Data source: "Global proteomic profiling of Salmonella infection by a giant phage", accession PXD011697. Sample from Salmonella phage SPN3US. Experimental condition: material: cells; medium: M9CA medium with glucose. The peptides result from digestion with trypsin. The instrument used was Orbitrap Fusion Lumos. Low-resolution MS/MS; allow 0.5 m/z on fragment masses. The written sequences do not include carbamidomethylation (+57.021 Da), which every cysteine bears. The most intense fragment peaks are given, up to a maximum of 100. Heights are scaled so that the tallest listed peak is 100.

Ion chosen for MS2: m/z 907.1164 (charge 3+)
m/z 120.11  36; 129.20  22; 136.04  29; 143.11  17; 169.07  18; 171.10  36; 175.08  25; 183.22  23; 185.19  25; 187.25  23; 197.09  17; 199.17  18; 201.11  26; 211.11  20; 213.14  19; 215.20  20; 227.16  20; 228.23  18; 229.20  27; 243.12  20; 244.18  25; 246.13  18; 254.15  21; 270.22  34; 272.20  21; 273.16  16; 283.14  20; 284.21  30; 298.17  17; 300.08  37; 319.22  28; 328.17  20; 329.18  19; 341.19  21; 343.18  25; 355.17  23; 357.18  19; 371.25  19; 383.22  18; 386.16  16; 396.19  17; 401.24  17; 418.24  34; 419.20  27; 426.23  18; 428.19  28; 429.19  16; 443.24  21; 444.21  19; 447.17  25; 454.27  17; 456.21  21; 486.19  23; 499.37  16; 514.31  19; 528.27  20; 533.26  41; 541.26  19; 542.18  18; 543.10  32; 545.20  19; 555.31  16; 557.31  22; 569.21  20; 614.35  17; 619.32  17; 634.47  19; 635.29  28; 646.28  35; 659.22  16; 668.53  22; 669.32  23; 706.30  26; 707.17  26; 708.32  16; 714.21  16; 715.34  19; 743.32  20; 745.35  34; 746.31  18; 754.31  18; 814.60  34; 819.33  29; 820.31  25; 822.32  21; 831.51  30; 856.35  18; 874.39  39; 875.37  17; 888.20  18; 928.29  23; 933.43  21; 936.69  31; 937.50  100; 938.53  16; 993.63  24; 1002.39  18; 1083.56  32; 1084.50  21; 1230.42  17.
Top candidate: unidentified
Measured neutral mass: 2718.327 Da